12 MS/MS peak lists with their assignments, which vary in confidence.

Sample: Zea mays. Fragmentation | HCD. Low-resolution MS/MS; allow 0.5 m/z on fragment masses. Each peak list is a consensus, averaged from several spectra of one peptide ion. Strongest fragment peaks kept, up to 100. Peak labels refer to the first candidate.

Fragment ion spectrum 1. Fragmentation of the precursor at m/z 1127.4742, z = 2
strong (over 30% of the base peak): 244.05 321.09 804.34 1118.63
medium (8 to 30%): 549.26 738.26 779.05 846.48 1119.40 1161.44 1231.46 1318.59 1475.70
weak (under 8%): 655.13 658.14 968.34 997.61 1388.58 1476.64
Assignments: y3 = 321.09, y5 = 549.26, y8 = 804.34, y13 = 1388.58, y14 = 1475.70, y14++ = 738.26, y16++ = 846.48, b8 = 779.05, b12 = 1161.44, b3-H2O = 244.05, prec-H2O++ = 1118.63, y14 isotope = 1476.64
Call: SSSVSDTDSASHC(+57.02)EPGTLDSSK [highly likely]
Modifications: carbamidomethylation on C13; Molecular formula: C87H140N26O42S; Bonds covered: 7 of 21; Order not fixed by the main ion series: S1-D6, T7-D8, A10-H12, C13-E14, P15-T17, L18-D19, S20-K22

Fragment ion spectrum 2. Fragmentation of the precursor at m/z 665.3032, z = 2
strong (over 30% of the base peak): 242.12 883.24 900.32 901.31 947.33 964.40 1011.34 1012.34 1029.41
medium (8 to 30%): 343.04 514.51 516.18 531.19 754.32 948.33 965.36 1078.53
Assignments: y7 = 900.32, y8++ = 514.51, y6-H2O = 754.32, y7 isotope = 901.31
Call: TSIQQEM(+15.99)DSFK [about even]

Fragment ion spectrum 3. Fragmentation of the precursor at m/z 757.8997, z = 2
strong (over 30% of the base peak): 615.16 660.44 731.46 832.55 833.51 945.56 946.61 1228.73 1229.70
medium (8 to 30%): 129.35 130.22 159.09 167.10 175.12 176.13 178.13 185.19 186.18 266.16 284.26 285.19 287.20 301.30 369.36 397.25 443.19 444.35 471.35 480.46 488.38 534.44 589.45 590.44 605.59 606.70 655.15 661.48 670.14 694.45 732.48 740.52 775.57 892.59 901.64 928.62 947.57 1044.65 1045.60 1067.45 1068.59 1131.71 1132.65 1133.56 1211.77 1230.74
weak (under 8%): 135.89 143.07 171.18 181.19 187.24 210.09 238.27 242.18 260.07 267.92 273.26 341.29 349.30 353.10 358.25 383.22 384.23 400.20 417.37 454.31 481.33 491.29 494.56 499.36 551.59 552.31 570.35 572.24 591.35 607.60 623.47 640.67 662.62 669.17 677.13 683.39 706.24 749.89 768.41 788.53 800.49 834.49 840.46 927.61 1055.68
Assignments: y1 = 175.12, y4 = 417.37, y5 = 488.38, y6 = 589.45, y7 = 660.44, y8 = 731.46, y9 = 832.55, y10 = 945.56, y11 = 1044.65, y12 = 1131.71, y13 = 1228.73, y13++ = 615.16, b2 = 159.09, b3 = 287.20, b4 = 384.23, b6 = 570.35, b7 = 683.39, y4-NH3 = 400.20, y10-H2O = 927.61, b5-NH3 = 454.31, b6-H2O = 552.31, b5 or y5-NH3 = 471.35, y6 isotope = 590.44, y7 isotope = 661.48, y8 isotope = 732.48, y9 isotope = 833.51, y10 isotope = 946.61, y11 isotope = 1045.60, y13 isotope = 1229.70
Call: TGQPSVLTAATANGAR [almost certain]
Modifications: none; Molecular formula: C62H107N21O23; Bonds covered: 12 of 15; Order not fixed by the main ion series: T1-G2, N13-A15

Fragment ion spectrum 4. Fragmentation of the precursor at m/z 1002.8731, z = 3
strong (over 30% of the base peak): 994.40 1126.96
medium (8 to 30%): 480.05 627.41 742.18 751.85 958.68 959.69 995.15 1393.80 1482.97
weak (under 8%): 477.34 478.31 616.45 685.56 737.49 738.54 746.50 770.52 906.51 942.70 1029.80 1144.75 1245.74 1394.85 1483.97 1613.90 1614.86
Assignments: y9 = 958.68, y9++ = 480.05, y11 = 1144.75, y15 = 1482.97, y15++ = 742.18, y21++ = 994.40, y22++ = 1029.80, y24++ = 1126.96, y24+++ = 751.85, b6 = 627.41, y7-H2O = 746.50, b7-H2O = 737.49, y9 isotope = 959.69, y15 isotope = 1483.97
Call: SPLEAEQPPAPPGGPVPAAVGEPPKPAPVPR [about even]

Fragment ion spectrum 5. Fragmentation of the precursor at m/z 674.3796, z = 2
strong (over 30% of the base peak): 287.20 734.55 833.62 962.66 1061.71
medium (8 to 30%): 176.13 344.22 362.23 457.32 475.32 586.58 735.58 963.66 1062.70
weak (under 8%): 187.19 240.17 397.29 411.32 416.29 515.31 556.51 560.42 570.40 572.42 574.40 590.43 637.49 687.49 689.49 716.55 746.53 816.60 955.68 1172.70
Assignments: y5 = 637.49, y6 = 734.55, y7 = 833.62, y8 = 962.66, y9 = 1061.71, b3 = 287.20, b5 = 515.31, y4-NH3 = 457.32, y6-H2O = 716.55, y7-NH3 = 816.60, y10-NH3 = 1172.70, y10-H2O++ = 586.58, y6 isotope = 735.58, y8 isotope = 963.66, y9 isotope = 1062.70
Call: TGQVEVPYTLLK [highly likely]
Modifications: none; Molecular formula: C62H102N14O19; Bonds covered: 5 of 11; Order not fixed by the main ion series: T1-Q3, Y8-K12

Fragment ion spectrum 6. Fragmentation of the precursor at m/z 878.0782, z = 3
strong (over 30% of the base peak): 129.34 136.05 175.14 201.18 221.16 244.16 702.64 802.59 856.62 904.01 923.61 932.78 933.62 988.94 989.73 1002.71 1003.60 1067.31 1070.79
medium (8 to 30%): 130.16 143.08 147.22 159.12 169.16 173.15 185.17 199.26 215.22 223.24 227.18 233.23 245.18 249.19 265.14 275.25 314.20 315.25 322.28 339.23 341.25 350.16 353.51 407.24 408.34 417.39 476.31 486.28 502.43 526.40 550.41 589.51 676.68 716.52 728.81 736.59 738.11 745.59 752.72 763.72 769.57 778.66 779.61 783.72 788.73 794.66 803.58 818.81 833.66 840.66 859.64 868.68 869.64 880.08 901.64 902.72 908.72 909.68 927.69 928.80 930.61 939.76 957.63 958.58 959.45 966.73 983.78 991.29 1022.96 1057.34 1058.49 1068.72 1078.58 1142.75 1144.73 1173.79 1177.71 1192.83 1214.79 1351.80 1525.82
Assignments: y1 = 175.14, y2 = 322.28, y4 = 550.41, y6 = 736.59, y8 = 966.73, y10 = 1214.79, y11 = 1351.80, y11++ = 676.68, y13 = 1525.82, y13++ = 763.72, y16++ = 904.01, y17++ = 932.78, y18++ = 988.94, y19++ = 1070.79, y21++ = 1192.83, b2 = 249.19, b6 = 769.57, b8 = 923.61, b14++ = 783.72, b4-NH3 = 476.31, a2 = 221.16, imm(Y) = 136.05
Call: TFN(+0.98)EYLGPLASSHFTTEGEVEFR [almost certain]
Modifications: deamidation on N3; Molecular formula: C119H170N28O40; Bonds covered: 15 of 22; Order not fixed by the main ion series: T1-F2, N3-E4, L9-A10, T16-E17, G18-E19, V20-E21

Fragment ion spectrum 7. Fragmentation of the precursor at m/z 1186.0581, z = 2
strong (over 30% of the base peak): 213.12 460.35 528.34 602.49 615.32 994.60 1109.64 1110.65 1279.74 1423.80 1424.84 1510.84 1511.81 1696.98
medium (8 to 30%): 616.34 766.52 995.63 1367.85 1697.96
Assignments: y4 = 460.35, y6 = 602.49, y10 = 994.60, y11 = 1109.64, y13 = 1279.74, y15 = 1423.80, y16 = 1510.84, y17 = 1696.98, b5-H2O = 528.34, y10 isotope = 995.63, y11 isotope = 1110.65, y15 isotope = 1424.84, y16 isotope = 1511.81, y17 isotope = 1697.96
Call: VFSPDEWSGSGLDGTAYAAAELK [highly likely]
Modifications: none; Molecular formula: C106H155N25O37; Bonds covered: 8 of 22; Order not fixed by the main ion series: V1-E6, G9-S10, G11-L12, G14-Y17, A20-K23

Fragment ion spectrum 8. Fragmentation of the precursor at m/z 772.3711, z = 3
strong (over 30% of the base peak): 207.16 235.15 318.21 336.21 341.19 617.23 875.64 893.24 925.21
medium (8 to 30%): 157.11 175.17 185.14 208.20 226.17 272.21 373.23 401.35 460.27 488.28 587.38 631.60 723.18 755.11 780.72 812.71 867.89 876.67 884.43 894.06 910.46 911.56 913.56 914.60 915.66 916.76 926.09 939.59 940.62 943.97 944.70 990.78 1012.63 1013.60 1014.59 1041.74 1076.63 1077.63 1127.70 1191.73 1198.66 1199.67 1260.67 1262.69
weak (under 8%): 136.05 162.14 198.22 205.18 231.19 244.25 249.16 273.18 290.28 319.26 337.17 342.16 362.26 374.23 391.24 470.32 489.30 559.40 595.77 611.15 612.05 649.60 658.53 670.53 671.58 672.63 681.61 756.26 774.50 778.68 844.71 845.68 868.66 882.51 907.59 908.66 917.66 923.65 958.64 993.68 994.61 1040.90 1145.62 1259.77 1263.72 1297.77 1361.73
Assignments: y1 = 175.17, y3 = 401.35, y7 = 939.59, y7++ = 470.32, y8 = 1076.63, y9 = 1191.73, y10 = 1262.69, y11 = 1361.73, y11++ = 681.61, y12++ = 755.11, y13++ = 812.71, y15++ = 925.21, y15+++ = 617.23, y16++ = 990.78, b2 = 235.15, b3 = 336.21, b15++ = 884.43, y1-H2O = 157.11, y9-H2O++ = 587.38, b3-H2O = 318.21, b15-H2O++ = 875.64, a2 = 207.16, y7 isotope = 940.62, y8 isotope = 1077.63, y10 isotope = 1263.72
Call: SFTMPQDFVADHPFM(+15.99)FLIR [almost certain]
Modifications: oxidation on M15; Molecular formula: C108H155N25O28S2; Bonds covered: 13 of 18; Order not fixed by the main ion series: S1-F2, P5-Q6, P13-M15

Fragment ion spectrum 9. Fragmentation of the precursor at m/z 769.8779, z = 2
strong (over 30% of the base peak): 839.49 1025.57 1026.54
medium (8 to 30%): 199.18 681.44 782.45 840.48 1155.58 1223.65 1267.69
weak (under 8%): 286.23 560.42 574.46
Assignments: y5 = 681.44, y6 = 782.45, y7 = 839.49, y8 = 1025.57, y10 = 1267.69, a11 = 1223.65, y8 isotope = 1026.54
Call: SLALEWGTDYDIR [highly likely]
Modifications: none; Molecular formula: C69H103N17O23; Bonds covered: 5 of 12; Order not fixed by the main ion series: S1-A3, L4-E5, D9-R13

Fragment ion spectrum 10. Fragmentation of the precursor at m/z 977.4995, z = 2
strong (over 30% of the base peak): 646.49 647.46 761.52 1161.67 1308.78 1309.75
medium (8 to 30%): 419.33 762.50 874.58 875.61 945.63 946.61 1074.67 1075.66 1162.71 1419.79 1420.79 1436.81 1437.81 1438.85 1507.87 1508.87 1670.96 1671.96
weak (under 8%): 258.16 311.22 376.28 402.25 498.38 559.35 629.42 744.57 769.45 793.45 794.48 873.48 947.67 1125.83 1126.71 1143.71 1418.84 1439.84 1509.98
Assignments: y6 = 646.49, y7 = 761.52, y8 = 874.58, y9 = 945.63, y10 = 1074.67, y11 = 1161.67, y12 = 1308.78, y13 = 1436.81, y14 = 1507.87, y15 = 1670.96, b7 = 793.45, y7-NH3 = 744.57, y11-H2O = 1143.71, y13-H2O = 1418.84, y13-NH3 = 1419.79, a4 = 419.33, y6 isotope = 647.46, y7 isotope = 762.50, b7 isotope = 794.48, y8 isotope = 875.61, y9 isotope = 946.61, y10 isotope = 1075.66, y11 isotope = 1162.71, y12 isotope = 1309.75, y13-NH3 isotope = 1420.79, y13 isotope = 1437.81, y14 isotope = 1508.87, y15 isotope = 1671.96
Call: SPVYAQFSEALN(+0.98)GLSTIR [almost certain]
Modifications: deamidation on N12; Molecular formula: C87H136N22O29; Bonds covered: 10 of 17; Order not fixed by the main ion series: S1-V3, G13-R18

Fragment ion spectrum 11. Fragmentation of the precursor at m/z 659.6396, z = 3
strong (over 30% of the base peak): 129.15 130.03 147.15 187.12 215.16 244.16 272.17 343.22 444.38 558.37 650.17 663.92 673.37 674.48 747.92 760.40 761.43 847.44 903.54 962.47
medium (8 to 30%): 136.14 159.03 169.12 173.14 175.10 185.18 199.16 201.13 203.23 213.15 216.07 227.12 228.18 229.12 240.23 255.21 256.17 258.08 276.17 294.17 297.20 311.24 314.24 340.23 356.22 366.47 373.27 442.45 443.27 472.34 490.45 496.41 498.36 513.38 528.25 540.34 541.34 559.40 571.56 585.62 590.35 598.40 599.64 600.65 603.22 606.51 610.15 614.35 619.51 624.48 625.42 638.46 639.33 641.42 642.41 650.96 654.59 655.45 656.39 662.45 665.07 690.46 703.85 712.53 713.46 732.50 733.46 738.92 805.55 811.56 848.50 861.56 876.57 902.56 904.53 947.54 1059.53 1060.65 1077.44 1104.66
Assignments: y1 = 175.10, y2 = 272.17, y3 = 343.22, y4 = 444.38, y5 = 558.37, y6 = 673.37, y7 = 760.40, y8 = 847.44, y9 = 962.47, y10 = 1077.44, b2 = 215.16, b3 = 314.24, y2-NH3 = 255.21, y5-H2O = 540.34, y5-NH3 = 541.34, a2 = 187.12, y5 isotope = 559.40, y8 isotope = 848.50
Call: TLVQSLQ(+0.98)EDDSSDNTAPR [about even]; or TLVQ(+0.98)SLQEDDSSDNTAPR [about even]
These differ only in where the modification sits.

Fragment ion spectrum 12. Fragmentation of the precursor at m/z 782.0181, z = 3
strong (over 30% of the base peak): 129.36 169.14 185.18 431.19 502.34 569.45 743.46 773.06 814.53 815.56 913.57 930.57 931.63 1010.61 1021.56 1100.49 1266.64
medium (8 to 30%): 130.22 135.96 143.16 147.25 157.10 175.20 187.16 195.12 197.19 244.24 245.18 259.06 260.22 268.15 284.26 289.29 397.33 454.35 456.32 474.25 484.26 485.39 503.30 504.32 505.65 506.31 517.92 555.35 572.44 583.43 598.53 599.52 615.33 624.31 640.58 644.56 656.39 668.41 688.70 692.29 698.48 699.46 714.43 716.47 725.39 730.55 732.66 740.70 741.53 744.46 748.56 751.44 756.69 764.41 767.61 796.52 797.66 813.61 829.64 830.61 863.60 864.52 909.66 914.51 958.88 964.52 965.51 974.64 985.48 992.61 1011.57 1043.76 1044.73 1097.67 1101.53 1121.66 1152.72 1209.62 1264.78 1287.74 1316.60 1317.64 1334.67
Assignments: y1 = 147.25, y2 = 260.22, y4 = 454.35, y5 = 569.45, y6 = 656.39, y7 = 743.46, y8 = 814.53, y9 = 913.57, y10 = 1010.61, y11 = 1097.67, b2 = 197.19, b3 = 284.26, b5 = 583.43, b6 = 698.48, b9 = 985.48, b10 = 1100.49, b11++ = 624.31, b12 = 1334.67, b13++ = 716.47, y7-H2O = 725.39, y8-H2O = 796.52, y10-H2O = 992.61, b12-H2O = 1316.60, a2 = 169.14, y3 or b4 = 397.33, y18++ or b19++ = 974.64, y7 isotope = 744.46, y8 isotope = 815.56, y9 isotope = 914.51, y10 isotope = 1011.57, b10 isotope = 1101.53, b12-H2O isotope = 1317.64
Call: VPSLWDDGDDM(+15.99)SPVASSN(+0.98)GHIK [more likely than not]; or VPSLW(+15.99)DDGDDMSPVASSN(+0.98)GHIK [less likely]
These differ only in where the modification sits.